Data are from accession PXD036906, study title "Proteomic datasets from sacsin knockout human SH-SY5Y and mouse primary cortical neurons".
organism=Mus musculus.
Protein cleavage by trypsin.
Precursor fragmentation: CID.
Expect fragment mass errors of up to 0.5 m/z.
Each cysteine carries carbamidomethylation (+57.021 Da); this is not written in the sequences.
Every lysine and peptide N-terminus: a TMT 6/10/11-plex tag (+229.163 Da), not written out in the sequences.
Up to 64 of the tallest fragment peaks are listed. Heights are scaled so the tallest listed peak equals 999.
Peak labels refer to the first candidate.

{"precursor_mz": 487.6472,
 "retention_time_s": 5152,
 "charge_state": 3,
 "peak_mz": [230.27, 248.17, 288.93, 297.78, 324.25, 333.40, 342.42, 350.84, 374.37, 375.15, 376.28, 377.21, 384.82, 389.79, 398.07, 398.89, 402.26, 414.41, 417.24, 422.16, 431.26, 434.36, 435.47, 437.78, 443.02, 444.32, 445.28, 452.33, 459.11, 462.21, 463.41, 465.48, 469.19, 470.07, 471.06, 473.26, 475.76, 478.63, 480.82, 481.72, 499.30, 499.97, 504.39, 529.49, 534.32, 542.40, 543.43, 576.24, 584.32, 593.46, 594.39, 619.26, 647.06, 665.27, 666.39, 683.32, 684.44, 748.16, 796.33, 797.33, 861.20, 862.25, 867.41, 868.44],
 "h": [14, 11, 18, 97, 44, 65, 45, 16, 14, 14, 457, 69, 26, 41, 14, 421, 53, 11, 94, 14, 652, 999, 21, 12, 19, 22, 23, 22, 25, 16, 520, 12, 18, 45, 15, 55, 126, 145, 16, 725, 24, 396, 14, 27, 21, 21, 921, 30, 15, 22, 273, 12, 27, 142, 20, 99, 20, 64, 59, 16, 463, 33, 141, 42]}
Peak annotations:
297.78 y3++
376.28 y1
377.21 y1 M+1
398.89 b5++
434.36 b6++
445.28 y2-H2O
463.41 y2
481.72 p-H2O+++
499.97 b7++
543.43 b8++
576.24 y3-H2O
594.39 y3
665.27 y4
666.39 y4 M+1
683.32 b4
684.44 b4 M+1
796.33 b5
797.33 b5 M+1
867.41 b6
868.44 b6 M+1
Proposed peptides:
1) LLQVIAMSK [99%]
Modified residues: only the fixed ones
Formula: C61[13C]8H123N13[15N]2O16S
Precursor error: -0.3 ppm
Backbone bonds with an ion: 5 of 8
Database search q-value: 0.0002
Protein: Phospholipid phosphatase-related protein type 3 (Plppr3, Q7TPB0)
Protein's organism: Mus musculus
Neutral mass: 1459.920 Da